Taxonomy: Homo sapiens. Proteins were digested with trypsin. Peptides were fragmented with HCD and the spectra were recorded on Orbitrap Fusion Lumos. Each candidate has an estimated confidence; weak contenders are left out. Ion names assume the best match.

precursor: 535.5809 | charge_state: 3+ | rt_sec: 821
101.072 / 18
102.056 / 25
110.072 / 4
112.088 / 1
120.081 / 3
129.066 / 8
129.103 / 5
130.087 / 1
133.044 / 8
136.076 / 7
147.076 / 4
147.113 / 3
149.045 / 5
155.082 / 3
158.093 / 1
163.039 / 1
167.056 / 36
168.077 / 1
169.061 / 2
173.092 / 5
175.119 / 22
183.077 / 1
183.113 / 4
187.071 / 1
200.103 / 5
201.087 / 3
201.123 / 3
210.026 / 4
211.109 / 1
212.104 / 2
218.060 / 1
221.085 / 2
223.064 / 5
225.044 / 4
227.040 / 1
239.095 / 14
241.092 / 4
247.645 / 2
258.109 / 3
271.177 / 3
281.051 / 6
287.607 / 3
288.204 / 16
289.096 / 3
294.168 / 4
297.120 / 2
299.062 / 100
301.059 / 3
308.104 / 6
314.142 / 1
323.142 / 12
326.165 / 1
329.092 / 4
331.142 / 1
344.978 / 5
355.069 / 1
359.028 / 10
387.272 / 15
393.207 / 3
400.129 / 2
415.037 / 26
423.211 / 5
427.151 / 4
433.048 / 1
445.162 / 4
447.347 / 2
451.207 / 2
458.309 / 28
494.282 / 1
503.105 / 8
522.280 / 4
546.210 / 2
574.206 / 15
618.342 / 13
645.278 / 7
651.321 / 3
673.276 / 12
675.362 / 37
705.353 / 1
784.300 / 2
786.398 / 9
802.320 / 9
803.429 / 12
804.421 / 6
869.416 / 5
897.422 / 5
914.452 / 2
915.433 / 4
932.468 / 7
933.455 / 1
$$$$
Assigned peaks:
- 101.072: imm(Q)
- 102.056: imm(E)
- 110.072: imm(H)
- 112.088: imm(R-NH3)
- 133.044: imm(C(cam))
- 158.093: y1-NH3
- 175.119: y1
- 271.177: y2-NH3
- 287.607: b4++
- 288.204: y2
- 289.096: int GC[+57.0215]A
- 308.104: b2
- 331.142: int C[+57.0215]AV
- 387.272: y3
- 423.211: int RHE
- 427.151: b3-H2O
- 445.162: b3
- 458.309: y4
- 522.280: int RHEV
- 546.210: a4
- 574.206: b4
- 618.342: y5
- 645.278: a5
- 673.276: b5
- 675.362: y6
- 784.300: b6-H2O
- 786.398: y7-NH3
- 802.320: b6
- 803.429: y7
- 914.452: y8-H2O
- 915.433: y8-NH3
- 932.468: y8
Match: C[+47.9847]RHEVEQGC[+57.0215]AVLR
P(correct): 0.85
Molecular formula: C62H105N23O23S2; Calculated mass: 1603.7195 Da; Precursor error: +0.8 ppm; Bonds covered: 11 of 12; From protein: Talin rod domain-containing protein 1 (TLNRD1, Q9H1K6); Protein's organism: Homo sapiens